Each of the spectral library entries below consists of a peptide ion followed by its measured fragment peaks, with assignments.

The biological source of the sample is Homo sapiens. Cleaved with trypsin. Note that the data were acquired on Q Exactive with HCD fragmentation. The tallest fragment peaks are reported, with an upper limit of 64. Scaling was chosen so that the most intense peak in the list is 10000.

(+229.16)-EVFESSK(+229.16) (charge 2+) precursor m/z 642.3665
Ion at 120.081, int. 387 [immonium F]
Ion at 136.076, int. 553
Ion at 155.081, int. 222
Ion at 173.150, int. 379
Ion at 175.119, int. 1125
Ion at 176.160, int. 1017
Ion at 177.102, int. 258
Ion at 182.081, int. 305
Ion at 183.149, int. 264
Ion at 186.152, int. 396
Ion at 188.159, int. 918
Ion at 212.102, int. 269
Ion at 230.170, int. 10000 [cleaved tag]
Ion at 248.181, int. 1972
Ion at 258.907, int. 202
Ion at 270.145, int. 256
Ion at 277.568, int. 207
Ion at 297.985, int. 255
Ion at 331.218, int. 2281 [a1+]
Ion at 351.719, int. 321
Ion at 355.722, int. 400
Ion at 359.212, int. 5562 [b1+]
Ion at 364.728, int. 2577
Ion at 376.255, int. 262
Ion at 376.276, int. 2743 [y1+]
Ion at 377.718, int. 538
Ion at 386.723, int. 3000
Ion at 398.022, int. 241
Ion at 400.721, int. 2217
Ion at 408.834, int. 255
Ion at 419.716, int. 318
Ion at 427.252, int. 1345
Ion at 430.285, int. 1968 [a2+]
Ion at 435.756, int. 1288
Ion at 436.257, int. 8951
Ion at 441.462, int. 264
Ion at 458.280, int. 3811 [b2+]
Ion at 463.307, int. 1140 [y2+]
Ion at 531.331, int. 535
Ion at 538.704, int. 307
Ion at 550.338, int. 2942 [y3+]
Ion at 577.355, int. 400 [a3+]
Ion at 582.333, int. 411
Ion at 605.348, int. 1639 [b3+]
Ion at 610.359, int. 335
Ion at 610.875, int. 962
Ion at 620.308, int. 264
Ion at 633.870, int. 362
Ion at 679.384, int. 1864 [y4+]
Ion at 706.395, int. 1075 [a4+]
Ion at 734.389, int. 2085 [b4+]
Ion at 767.399, int. 322
Ion at 783.611, int. 331
Ion at 790.760, int. 316
Ion at 800.435, int. 2892
Ion at 806.164, int. 319
Ion at 821.425, int. 1355 [b5+]
Ion at 826.449, int. 3417 [y5+]
Ion at 925.514, int. 458 [y6+]
Ion at 1054.563, int. 571
Ion at 1125.591, int. 1760
Ion at 1126.596, int. 5026
Ion at 1129.605, int. 2030
Ion at 1175.002, int. 309
Confidence: 0.99

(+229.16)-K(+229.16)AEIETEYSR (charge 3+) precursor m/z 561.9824
Ion at 120.081, int. 469
Ion at 136.076, int. 2383 [immonium Y]
Ion at 158.092, int. 1640 [y1-NH3+]
Ion at 175.119, int. 3919 [y1+]
Ion at 176.159, int. 858
Ion at 230.170, int. 9614 [cleaved tag]
Ion at 231.097, int. 458
Ion at 245.124, int. 972 [y2-NH3+]
Ion at 248.181, int. 3326
Ion at 280.220, int. 1030
Ion at 294.218, int. 1008 [b1++]
Ion at 315.740, int. 689
Ion at 330.236, int. 458
Ion at 376.276, int. 3354
Ion at 380.260, int. 1896
Ion at 381.222, int. 2277
Ion at 394.257, int. 4513 [b3++]
Ion at 414.738, int. 2539
Ion at 414.988, int. 1228
Ion at 424.236, int. 1207
Ion at 425.214, int. 1564 [y3+]
Ion at 428.234, int. 781
Ion at 431.240, int. 782
Ion at 432.257, int. 1665
Ion at 433.296, int. 1868
Ion at 436.800, int. 633
Ion at 450.799, int. 1005 [b4++]
Ion at 462.292, int. 867
Ion at 485.609, int. 1106
Ion at 490.286, int. 942
Ion at 515.321, int. 3656 [b5++]
Ion at 519.292, int. 764
Ion at 529.793, int. 10000
Ion at 547.303, int. 496
Ion at 547.341, int. 1122
Ion at 551.846, int. 758
Ion at 552.647, int. 919
Ion at 552.980, int. 1024
Ion at 555.978, int. 889 [prec-H2O+++]
Ion at 556.840, int. 1110 [b6-H2O++]
Ion at 565.845, int. 2234 [b6++]
Ion at 571.331, int. 1006
Ion at 616.369, int. 895
Ion at 621.362, int. 1238 [b7-H2O++]
Ion at 627.330, int. 2428
Ion at 630.365, int. 4500 [b7++]
Ion at 633.358, int. 3204
Ion at 635.854, int. 715
Ion at 644.358, int. 687
Ion at 655.305, int. 1339 [y5+]
Ion at 763.406, int. 1086
Ion at 763.906, int. 5112
Ion at 764.407, int. 5647
Ion at 784.348, int. 956 [y6+]
Ion at 893.476, int. 720
Ion at 897.434, int. 857 [y7+]
Ion at 900.456, int. 771
Ion at 903.461, int. 742
Ion at 964.510, int. 729
Ion at 965.511, int. 1792
Ion at 968.517, int. 1533
Ion at 1097.504, int. 1376 [y9+]
Ion at 1369.679, int. 944
Ion at 1371.681, int. 874
Confidence: 0.99

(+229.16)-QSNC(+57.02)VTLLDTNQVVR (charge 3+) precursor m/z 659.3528
Ion at 133.043, int. 768 [immonium C(cam)]
Ion at 158.092, int. 859 [y1-NH3+]
Ion at 159.091, int. 1658
Ion at 169.133, int. 696
Ion at 175.119, int. 3329 [y1+]
Ion at 187.144, int. 451
Ion at 201.123, int. 884
Ion at 226.119, int. 1145
Ion at 230.170, int. 9941 [cleaved tag]
Ion at 248.180, int. 1854
Ion at 271.150, int. 677
Ion at 274.188, int. 434 [y2+]
Ion at 280.156, int. 912
Ion at 288.668, int. 1143
Ion at 314.665, int. 2111
Ion at 358.229, int. 1682 [b1+]
Ion at 360.170, int. 2632
Ion at 369.141, int. 1027
Ion at 376.275, int. 5970
Ion at 417.221, int. 951
Ion at 429.302, int. 1301
Ion at 445.261, int. 1125 [b2+]
Ion at 451.225, int. 1163
Ion at 460.229, int. 1465
Ion at 491.302, int. 909
Ion at 498.764, int. 3643
Ion at 530.305, int. 1522
Ion at 540.333, int. 668
Ion at 559.302, int. 3678 [b3+]
Ion at 567.768, int. 1184
Ion at 568.270, int. 1333
Ion at 600.357, int. 1377
Ion at 602.370, int. 1878
Ion at 604.387, int. 928
Ion at 608.325, int. 698
Ion at 615.357, int. 839 [y5+]
Ion at 627.392, int. 2372
Ion at 627.894, int. 10000
Ion at 628.324, int. 1756
Ion at 629.374, int. 1031
Ion at 653.420, int. 1110
Ion at 679.362, int. 865
Ion at 691.338, int. 2012 [a4+]
Ion at 713.441, int. 1505
Ion at 716.406, int. 3918 [y6+]
Ion at 717.467, int. 496
Ion at 719.333, int. 4672 [b4+]
Ion at 730.419, int. 1330
Ion at 744.407, int. 818
Ion at 788.509, int. 703
Ion at 790.408, int. 842 [a5+]
Ion at 818.399, int. 1780 [b5+]
Ion at 831.431, int. 4542 [y7+]
Ion at 901.438, int. 2825 [b6-H2O+]
Ion at 919.452, int. 2317 [b6+]
Ion at 941.549, int. 1497
Ion at 944.514, int. 2688 [y8+]
Ion at 1057.601, int. 1135 [y9+]
Ion at 1087.660, int. 687
Ion at 1097.657, int. 718
Ion at 1158.645, int. 1551 [y10+]
Ion at 1159.690, int. 1852
Ion at 1160.699, int. 2098
Ion at 1162.708, int. 2063
Confidence: 0.99